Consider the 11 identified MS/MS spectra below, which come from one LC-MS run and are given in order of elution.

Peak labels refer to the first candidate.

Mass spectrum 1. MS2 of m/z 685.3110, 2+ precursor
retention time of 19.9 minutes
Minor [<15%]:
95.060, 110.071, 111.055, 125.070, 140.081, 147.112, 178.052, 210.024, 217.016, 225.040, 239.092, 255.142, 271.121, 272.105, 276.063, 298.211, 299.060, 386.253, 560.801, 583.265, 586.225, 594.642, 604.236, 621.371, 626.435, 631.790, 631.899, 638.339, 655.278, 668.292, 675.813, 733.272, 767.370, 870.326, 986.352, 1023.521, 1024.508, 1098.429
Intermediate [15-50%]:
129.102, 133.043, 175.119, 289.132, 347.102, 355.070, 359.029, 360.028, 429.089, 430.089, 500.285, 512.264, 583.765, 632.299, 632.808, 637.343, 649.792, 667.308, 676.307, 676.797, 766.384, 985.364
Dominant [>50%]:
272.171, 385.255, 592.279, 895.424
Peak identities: 175.119 y1; 272.171 y2; 385.255 y3; 500.285 y4; 637.343 y5; 766.384 y6; 895.424 y7; 1023.521 y8; 512.264 y8(2+); 592.279 y9(2+); 649.792 y10(2+); 347.102 b3; 604.236 b5; 985.364 b8; 255.142 y2-NH3; 583.765 y9-NH3(2+); 586.225 b5-H2O; 676.307 precursor-H2O(2+); 676.797 precursor-NH3(2+); 276.063 internal-DC[Carbamidomethyl]; 289.132 internal-C[Carbamidomethyl]K; 110.071 imm(H); 133.043 imm(C(cam))
Best candidate: ADC[Carbamidomethyl]KEEHDIPR - 99%
Precursor neutral mass: 1368.607 Da

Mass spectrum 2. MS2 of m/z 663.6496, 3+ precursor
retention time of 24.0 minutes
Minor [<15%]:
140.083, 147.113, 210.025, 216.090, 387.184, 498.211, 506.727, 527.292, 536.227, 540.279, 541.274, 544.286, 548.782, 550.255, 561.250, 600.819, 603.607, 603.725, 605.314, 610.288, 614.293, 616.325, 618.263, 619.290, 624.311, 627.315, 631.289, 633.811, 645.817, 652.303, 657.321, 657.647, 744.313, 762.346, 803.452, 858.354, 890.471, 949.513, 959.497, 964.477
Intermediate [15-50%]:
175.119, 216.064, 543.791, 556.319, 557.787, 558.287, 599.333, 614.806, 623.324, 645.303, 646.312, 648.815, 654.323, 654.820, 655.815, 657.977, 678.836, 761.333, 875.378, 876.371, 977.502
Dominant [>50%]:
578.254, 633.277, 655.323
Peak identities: 175.119 y1; 536.227 y5; 633.277 y6; 761.333 y7; 875.378 y8; 506.727 y9(2+); 527.292 b4; 890.471 b7; 977.502 b8; 557.787 b9(2+); 614.806 b10(2+); 678.836 b11(2+); 744.313 y7-NH3; 858.354 y8-NH3; 498.211 y9-NH3(2+); 959.497 b8-H2O; 548.782 b9-H2O(2+); 949.513 a8; 657.647 precursor-H2O(3+); 657.977 precursor-NH3(3+)
Best candidate: LRQEIYSSHNQPSC[Carbamidomethyl]GGR - 99%
Precursor neutral mass: 1987.927 Da

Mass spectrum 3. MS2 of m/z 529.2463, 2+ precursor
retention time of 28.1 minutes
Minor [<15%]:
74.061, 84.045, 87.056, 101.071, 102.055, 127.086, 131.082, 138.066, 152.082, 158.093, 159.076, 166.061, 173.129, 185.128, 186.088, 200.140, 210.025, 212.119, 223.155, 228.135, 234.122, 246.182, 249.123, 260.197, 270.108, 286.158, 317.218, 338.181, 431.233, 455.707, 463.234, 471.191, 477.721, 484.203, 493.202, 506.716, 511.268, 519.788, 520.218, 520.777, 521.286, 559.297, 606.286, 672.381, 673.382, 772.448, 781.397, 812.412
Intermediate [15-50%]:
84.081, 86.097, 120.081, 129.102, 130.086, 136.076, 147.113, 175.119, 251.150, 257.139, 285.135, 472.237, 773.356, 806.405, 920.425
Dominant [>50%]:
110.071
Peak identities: 175.119 y1; 338.181 y2; 773.356 y6; 920.425 y7; 285.135 b2; 158.093 y1-NH3; 257.139 a2; 87.056 imm(N); 110.071 imm(H); 120.081 imm(F); 136.076 imm(Y)
Best candidate: HFSAYNYR - 95%
Precursor neutral mass: 1056.478 Da

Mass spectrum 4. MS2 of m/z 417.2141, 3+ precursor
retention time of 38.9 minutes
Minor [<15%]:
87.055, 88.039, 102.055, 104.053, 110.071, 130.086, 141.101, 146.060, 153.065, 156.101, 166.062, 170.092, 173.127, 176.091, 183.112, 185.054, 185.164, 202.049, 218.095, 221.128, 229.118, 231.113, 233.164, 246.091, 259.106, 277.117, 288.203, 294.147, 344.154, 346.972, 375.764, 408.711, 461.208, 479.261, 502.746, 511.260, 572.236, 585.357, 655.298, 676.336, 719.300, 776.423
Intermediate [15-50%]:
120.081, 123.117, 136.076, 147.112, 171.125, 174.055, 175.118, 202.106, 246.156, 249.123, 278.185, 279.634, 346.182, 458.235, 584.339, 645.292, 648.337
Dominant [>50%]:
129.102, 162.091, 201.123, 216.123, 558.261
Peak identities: 147.112 y1; 648.337 y6; 776.423 y7; 511.260 y9(2+); 229.118 b2; 129.102 y1-H2O; 130.086 y1-NH3; 584.339 y6-CH4SO; 479.261 y9-CH4SO(2+); 502.746 y9-NH3(2+); 88.039 a1; 201.123 a2; 87.055 imm(N); 104.053 imm(M)
Best candidate: DLNMKPGM[Oxidation]SLK - 90%
Precursor neutral mass: 1248.620 Da

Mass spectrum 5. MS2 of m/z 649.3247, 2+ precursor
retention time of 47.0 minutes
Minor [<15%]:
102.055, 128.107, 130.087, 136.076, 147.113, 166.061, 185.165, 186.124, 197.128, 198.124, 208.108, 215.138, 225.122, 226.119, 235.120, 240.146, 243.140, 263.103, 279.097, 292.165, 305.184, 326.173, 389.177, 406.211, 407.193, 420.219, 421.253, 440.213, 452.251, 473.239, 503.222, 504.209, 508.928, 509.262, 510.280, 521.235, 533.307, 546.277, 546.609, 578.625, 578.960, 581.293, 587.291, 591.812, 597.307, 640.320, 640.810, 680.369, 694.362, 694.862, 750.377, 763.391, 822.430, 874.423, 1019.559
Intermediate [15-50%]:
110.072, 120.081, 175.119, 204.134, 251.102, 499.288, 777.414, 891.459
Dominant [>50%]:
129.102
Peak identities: 147.113 y1; 204.134 y2; 305.184 y3; 452.251 y4; 581.293 y5; 777.414 y7; 891.459 y8; 1019.559 y9; 510.280 y9(2+); 591.812 y10(2+); 279.097 b2; 407.193 b3; 521.235 b4; 129.102 y1-H2O; 130.087 y1-NH3; 186.124 y2-H2O; 874.423 y8-NH3; 503.222 b4-H2O; 504.209 b4-NH3; 251.102 a2; 640.320 precursor-H2O(2+); 640.810 precursor-NH3(2+); 197.128 internal-PV; 292.165 internal-YK; 326.173 internal-PVE; 406.211 internal-YKN; 440.213 internal-NPVE; 473.239 internal-PVEF; 102.055 imm(E); 120.081 imm(F); 136.076 imm(Y)
Best candidate: DYKNPVEFTGK - 99%
Precursor neutral mass: 1296.635 Da

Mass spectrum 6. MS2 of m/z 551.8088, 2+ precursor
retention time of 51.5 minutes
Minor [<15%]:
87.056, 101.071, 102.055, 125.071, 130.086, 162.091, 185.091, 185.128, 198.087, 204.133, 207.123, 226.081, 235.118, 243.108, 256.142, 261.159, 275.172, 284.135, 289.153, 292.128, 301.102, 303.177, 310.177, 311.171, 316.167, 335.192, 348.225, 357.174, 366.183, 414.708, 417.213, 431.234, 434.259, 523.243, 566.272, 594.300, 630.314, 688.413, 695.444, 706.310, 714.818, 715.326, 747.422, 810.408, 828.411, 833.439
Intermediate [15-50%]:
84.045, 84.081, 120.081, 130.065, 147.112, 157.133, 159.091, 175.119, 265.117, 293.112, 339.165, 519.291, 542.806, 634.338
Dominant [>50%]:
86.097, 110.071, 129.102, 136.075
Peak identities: 147.112 y1; 335.192 y3; 434.259 y4; 634.338 y6; 747.422 y7; 243.108 b2; 129.102 y1-H2O; 130.086 y1-NH3; 226.081 b2-NH3; 339.165 b3-NH3; 101.071 a1; 542.806 precursor-H2O(2+); 84.045 imm(E-H2O); 84.081 imm(K-NH3); 86.097 imm(L/I); 87.056 imm(N); 102.055 imm(E)
Best candidate: QNLIAEVSTK - 99%
Precursor neutral mass: 1101.603 Da

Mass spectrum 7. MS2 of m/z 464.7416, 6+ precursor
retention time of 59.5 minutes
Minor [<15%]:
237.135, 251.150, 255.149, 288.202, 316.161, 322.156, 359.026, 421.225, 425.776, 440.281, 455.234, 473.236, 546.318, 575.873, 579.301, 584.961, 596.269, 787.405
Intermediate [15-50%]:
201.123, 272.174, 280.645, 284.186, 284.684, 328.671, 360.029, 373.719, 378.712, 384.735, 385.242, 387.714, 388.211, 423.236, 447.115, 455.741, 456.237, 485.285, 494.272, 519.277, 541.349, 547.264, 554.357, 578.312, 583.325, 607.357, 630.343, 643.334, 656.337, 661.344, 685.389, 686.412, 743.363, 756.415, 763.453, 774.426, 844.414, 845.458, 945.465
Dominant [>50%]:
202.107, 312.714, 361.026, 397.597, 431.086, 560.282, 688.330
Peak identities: 519.277 y5; 656.337 y6; 328.671 y6(2+); 743.363 y7; 844.414 y8; 945.465 y9; 473.236 y9(2+); 579.301 y11(2+); 547.264 y15(3+); 584.961 y16(3+); 251.150 b2; 388.211 b3; 661.344 b6; 774.426 b7; 387.714 b7(2+); 845.458 b8; 423.236 b8(2+); 643.334 b6-H2O; 756.415 b7-H2O; 378.712 b7-H2O(2+)
Best candidate: LHHVSSLAWLDEHTLVTTSHDASVK - 99%
Precursor neutral mass: 2782.406 Da

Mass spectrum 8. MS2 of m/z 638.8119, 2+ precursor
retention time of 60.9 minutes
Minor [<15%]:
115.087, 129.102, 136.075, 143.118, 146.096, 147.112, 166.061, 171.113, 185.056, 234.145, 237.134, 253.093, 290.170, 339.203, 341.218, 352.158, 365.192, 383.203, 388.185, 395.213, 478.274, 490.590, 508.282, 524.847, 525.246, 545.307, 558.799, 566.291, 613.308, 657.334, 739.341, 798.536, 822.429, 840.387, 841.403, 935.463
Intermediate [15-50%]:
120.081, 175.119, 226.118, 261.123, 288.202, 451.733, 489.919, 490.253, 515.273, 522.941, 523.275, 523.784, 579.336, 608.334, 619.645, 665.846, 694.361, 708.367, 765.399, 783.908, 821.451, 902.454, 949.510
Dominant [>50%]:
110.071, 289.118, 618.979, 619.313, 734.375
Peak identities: 175.119 y1; 288.202 y2; 545.307 y4; 708.367 y5; 821.451 y6; 949.510 y7; 523.784 y8(2+); 515.273 y8-NH3(2+); 136.075 imm(Y)
Best candidate: DDPQLYQEIR - 99%
Precursor neutral mass: 1275.609 Da

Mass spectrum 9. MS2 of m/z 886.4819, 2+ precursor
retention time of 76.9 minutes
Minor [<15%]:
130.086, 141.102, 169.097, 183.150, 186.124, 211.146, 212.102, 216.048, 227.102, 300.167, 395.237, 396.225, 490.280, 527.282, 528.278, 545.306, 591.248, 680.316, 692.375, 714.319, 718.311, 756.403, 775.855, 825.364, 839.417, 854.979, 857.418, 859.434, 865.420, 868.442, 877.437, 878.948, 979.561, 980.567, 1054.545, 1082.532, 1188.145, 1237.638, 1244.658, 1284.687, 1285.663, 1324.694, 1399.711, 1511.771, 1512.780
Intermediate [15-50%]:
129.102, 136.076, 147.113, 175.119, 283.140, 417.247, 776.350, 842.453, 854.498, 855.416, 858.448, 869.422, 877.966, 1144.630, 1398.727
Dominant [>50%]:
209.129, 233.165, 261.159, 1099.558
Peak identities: 147.113 y1; 417.247 y4; 692.375 y6; 1099.558 y9; 1284.687 y11; 1398.727 y12; 1511.771 y13; 261.159 b2; 545.306 b5; 756.403 b13(2+); 129.102 y1-H2O; 130.086 y1-NH3; 1082.532 y9-NH3; 528.278 b5-NH3; 233.165 a2; 877.966 precursor-NH3(2+); 300.167 internal-NGK; 136.076 imm(Y); 1512.780 y13 13C
Best candidate: FLINGKPFYFQGVNK - 99%
Precursor neutral mass: 1770.949 Da

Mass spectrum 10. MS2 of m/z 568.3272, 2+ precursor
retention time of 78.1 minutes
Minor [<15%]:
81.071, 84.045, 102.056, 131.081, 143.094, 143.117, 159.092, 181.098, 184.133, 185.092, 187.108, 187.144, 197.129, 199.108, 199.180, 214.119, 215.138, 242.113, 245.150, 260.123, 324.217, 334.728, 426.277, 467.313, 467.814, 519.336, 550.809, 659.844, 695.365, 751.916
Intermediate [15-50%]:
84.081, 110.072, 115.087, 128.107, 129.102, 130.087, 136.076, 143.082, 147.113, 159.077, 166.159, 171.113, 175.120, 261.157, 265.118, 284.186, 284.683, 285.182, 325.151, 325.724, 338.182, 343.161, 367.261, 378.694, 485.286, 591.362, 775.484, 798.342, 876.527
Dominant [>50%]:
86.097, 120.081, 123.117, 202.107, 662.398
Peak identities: 175.120 y1; 591.362 y5; 662.398 y6; 775.484 y7; 876.527 y8; 159.077 b2; 260.123 b3; 242.113 b3-H2O; 343.161 b4-H2O; 131.081 a2; 86.097 imm(L/I); 120.081 imm(F)
Best candidate: TGTTIAGLVFR - 99%
Precursor neutral mass: 1134.640 Da

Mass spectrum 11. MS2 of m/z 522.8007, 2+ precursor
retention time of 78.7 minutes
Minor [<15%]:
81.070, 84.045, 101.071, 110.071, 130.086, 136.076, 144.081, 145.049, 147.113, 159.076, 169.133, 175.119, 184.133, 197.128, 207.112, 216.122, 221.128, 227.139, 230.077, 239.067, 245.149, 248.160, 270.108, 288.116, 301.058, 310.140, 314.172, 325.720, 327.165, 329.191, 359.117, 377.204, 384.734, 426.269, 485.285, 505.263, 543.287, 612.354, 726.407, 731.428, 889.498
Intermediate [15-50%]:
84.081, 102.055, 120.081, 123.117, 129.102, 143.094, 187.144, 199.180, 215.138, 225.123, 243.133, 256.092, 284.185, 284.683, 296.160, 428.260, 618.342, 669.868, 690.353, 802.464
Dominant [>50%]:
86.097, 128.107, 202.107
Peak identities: 147.113 y1; 731.428 y7; 802.464 y8; 243.133 b2; 314.172 b3; 129.102 y1-H2O; 130.086 y1-NH3; 225.123 b2-H2O; 296.160 b3-H2O; 215.138 a2; 270.108 internal-EAS-H2O; 288.116 internal-EAS; 84.045 imm(E-H2O); 84.081 imm(K-NH3); 86.097 imm(L/I); 102.055 imm(E)
Best candidate: IEASSVTPIK - 90%
Precursor neutral mass: 1043.587 Da

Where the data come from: Organism(s): Mus musculus. Recorded for this sample: strain: C57BL/6; material: jejunum enterocytes. Digestion was done with trypsin. Peptides were fragmented with HCD.